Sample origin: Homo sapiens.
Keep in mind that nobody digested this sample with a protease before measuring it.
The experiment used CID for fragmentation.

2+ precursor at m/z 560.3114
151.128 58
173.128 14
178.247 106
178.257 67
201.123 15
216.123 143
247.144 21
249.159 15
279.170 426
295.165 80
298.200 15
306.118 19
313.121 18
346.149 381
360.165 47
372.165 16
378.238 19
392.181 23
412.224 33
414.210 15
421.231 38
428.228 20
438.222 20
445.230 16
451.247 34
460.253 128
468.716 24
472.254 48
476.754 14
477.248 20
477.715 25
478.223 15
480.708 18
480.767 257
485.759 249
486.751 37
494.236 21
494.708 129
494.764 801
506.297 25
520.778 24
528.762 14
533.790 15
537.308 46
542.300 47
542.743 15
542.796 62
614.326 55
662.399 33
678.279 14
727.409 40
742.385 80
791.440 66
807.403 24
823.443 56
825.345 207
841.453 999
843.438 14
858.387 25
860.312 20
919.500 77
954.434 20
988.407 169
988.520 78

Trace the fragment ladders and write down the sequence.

The precursor appears at m/z 560.3114 with charge 2+; its neutral mass is 1118.608 Da.

y ladder from the C-terminus, baseline water + proton = 19.018:
y2 279.170: +260.152 = tentatively F + L/I, order unknown
y3 378.238: +99.068 = V
y4 506.297: +128.059 = Q
y5 662.399: +156.102 = R
y6 791.440: +129.041 = E
y7 919.500: +128.060 = Q
Going from the last y ion to the whole peptide (MH+): 200.12 = tentatively L/I + S, or T + V, order unknown

The b ions, taken from the N-terminus, build up from a proton (1.007):
b2 201.123: +200.116 = tentatively L/I + S, or T + V, order unknown
b 614.326: +413.203 = unidentified residues
b 742.385: +128.059 = Q
b 841.453: +99.068 = V
b 988.520: +147.067 = F
Delta (MH+ - H2O - last b): 113.08 = L/I

From these steps alone: [200.116]QERQVFL. L = Leu or Ile.

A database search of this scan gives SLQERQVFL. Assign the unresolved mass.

SL accounts for the 200.116 gap (calc. 200.116).
Whole peptide: calculated 1118.608 Da, measured 1118.608.

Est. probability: 0.99
Explained peaks: 279.170 is y2, 378.238 is y3, 506.297 is y4, 662.399 is y5, 791.440 is y6, 919.500 is y7, 460.253 is y7++, 201.123 is b2, 614.326 is b5, 742.385 is b6, 841.453 is b7, 421.231 is b7++, 988.520 is b8, 494.764 is b8++, 451.247 is y7-H2O++, 823.443 is b7-H2O, 412.224 is b7-H2O++, 485.759 is b8-H2O++, 173.128 is a2, 247.144 is int(VF), 414.210 is int(QER)